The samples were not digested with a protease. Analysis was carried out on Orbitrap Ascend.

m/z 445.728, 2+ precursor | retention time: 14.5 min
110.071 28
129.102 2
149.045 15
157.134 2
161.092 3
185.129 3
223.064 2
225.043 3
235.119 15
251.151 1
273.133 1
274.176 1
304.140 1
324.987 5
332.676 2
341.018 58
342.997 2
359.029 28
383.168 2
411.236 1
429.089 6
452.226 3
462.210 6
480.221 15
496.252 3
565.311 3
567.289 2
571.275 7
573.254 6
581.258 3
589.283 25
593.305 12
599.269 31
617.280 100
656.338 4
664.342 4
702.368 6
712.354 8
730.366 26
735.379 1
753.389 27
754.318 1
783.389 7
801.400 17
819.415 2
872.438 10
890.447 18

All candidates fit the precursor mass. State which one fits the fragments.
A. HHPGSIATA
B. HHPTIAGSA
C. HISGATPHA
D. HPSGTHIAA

The answer is D. A count of matched b and y ions gives 2 for A, 2 for B, 7 for C and 10 for D.

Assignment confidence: near certain, 99%
Annotation:
ion	m/z
imm H	110.07
IA-CO internal	157.13
y2	161.09
IA internal	185.13
b2	235.12
HI internal	251.15
y3	274.18
b3-H2O	304.14
SGTH internal	383.17
y4	411.24
a5	452.23
b5-H2O	462.21
b5	480.22
a6	589.28
PSGTHI internal	593.31
b6-H2O	599.27
b6	617.28
y7	656.34
a7	702.37
b7-H2O	712.35
b7	730.37
y8-H2O	735.38
y8	753.39
b8-H2O	783.39
b8	801.40
prec	890.45